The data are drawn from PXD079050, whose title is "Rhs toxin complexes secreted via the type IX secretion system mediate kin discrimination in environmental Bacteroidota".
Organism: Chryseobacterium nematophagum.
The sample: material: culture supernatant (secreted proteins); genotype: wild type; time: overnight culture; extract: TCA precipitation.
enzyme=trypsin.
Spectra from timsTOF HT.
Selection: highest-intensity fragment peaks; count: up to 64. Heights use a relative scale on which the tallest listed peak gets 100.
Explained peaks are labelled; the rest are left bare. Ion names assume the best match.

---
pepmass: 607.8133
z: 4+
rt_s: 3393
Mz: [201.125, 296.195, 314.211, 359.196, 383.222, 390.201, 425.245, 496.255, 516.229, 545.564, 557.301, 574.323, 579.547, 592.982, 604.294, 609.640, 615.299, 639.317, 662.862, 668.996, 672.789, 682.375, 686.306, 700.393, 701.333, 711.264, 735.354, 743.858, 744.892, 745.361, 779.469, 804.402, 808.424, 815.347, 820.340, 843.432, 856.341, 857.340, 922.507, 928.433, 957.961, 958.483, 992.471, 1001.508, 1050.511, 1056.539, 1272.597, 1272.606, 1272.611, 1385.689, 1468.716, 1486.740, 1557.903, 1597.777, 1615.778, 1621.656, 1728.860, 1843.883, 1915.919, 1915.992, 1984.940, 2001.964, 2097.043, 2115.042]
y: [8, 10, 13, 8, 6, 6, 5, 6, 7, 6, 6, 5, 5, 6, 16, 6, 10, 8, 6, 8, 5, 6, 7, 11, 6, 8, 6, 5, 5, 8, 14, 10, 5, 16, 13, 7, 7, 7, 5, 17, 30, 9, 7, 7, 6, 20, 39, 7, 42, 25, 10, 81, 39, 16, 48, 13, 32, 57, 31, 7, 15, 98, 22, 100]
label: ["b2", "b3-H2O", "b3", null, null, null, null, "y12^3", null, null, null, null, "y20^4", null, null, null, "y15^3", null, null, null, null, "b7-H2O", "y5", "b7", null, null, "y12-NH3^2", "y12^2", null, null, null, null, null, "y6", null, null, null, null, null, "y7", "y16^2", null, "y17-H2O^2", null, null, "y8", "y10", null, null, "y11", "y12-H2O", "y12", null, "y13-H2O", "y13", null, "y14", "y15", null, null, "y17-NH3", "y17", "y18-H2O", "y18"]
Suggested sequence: ISILSADLETISEKLENHEMR
Certainty: 99%
Lower-ranked matches: none in contention
Formula: C103H174N28O37S; Error: -3.1 ppm; Explained intensity: 67%; Precursor neutral mass: 2427.224 Da